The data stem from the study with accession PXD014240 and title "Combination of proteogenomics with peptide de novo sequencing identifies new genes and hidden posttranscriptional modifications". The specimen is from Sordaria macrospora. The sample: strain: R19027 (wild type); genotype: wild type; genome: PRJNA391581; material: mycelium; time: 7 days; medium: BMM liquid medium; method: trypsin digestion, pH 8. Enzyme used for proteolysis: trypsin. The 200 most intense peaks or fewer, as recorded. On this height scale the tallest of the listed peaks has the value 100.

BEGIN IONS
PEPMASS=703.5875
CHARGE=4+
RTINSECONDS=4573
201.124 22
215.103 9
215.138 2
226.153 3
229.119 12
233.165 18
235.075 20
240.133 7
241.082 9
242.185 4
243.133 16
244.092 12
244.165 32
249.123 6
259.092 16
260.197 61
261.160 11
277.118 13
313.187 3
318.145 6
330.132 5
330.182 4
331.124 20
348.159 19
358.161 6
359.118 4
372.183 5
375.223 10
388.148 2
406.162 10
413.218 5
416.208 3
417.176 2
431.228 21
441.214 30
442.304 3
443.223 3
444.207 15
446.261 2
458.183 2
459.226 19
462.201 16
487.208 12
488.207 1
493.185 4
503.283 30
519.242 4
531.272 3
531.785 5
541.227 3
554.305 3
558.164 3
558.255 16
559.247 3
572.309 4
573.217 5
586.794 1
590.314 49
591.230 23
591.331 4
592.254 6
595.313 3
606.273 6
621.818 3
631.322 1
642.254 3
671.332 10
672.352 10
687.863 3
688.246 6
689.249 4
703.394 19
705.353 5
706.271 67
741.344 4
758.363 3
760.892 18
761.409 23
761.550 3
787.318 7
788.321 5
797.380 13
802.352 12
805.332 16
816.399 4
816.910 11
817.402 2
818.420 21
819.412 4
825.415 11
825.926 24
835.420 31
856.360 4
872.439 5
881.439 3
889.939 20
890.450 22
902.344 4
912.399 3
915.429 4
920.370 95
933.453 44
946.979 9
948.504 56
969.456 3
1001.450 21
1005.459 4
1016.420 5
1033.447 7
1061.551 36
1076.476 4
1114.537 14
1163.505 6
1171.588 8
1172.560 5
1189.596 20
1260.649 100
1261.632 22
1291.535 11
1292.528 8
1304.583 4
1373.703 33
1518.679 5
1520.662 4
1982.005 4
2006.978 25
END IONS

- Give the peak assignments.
  int SL at 201.124, int DV at 215.103, int LE-CO at 215.138, int DL at 229.119, int FI-CO at 233.165, b(2) at 235.075, int EE-H2O at 241.082, y(2)-H2O at 242.185, int LE at 243.133, int NE at 244.092, int EF-CO at 249.123, int EE at 259.092, y(2) at 260.197, int FI at 261.160, int EF at 277.118, int IAQ at 313.187, int DVD at 330.132, int SGAD at 331.124, b(3) at 348.159, int DLE at 358.161, int NED at 359.118, y(3) at 375.223, int EEF-H2O at 388.148, int EEF at 406.162, int AQKD at 443.223, int SLNE at 444.207, y(4) at 446.261, b(4) at 462.201, y(5) at 503.283, int LEEF at 519.242, y(10)^2 at 531.272, y(6)-H2O at 572.309, y(11)-NH3^2 at 586.794, y(6) at 590.314, y(11)^2 at 595.313, y(12)-H2O^2 at 621.818, y(17)^3 at 631.322, b(6) at 706.271, b(7)-CH4SO at 741.344, y(14)^2 at 760.892, b(7)-H2O at 787.318, b(7)-H2O M+1 at 788.321, b(7) at 805.332, y(15)-NH3^2 at 816.910, y(8) at 818.420, y(15)^2 at 825.415, y(16)-NH3^2 at 881.439, y(16)^2 at 889.939, b(8)-H2O at 902.344, y(9)-H2O at 915.429, b(8) at 920.370, y(9) at 933.453, b(9)-CH4SO at 969.456, a(9) at 1005.459, b(9)-NH3 at 1016.420, b(9) at 1033.447, y(10) at 1061.551, y(11)-H2O at 1171.588, y(11)-NH3 at 1172.560, y(11) at 1189.596, y(12) at 1260.649, b(11) at 1291.535, b(11) M+1 at 1292.528, y(13) at 1373.703, y(18) at 2006.978

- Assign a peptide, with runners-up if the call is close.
  M[+15.9949]SLNEDVDLEEFIAQKDDLSGADIK
Confidence: secure
Next best: nothing close

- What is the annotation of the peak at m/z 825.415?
  It is y(15)^2 at m/z 825.415: the last 15 residues (EFIAQKDDLSGADIK), charge 2+.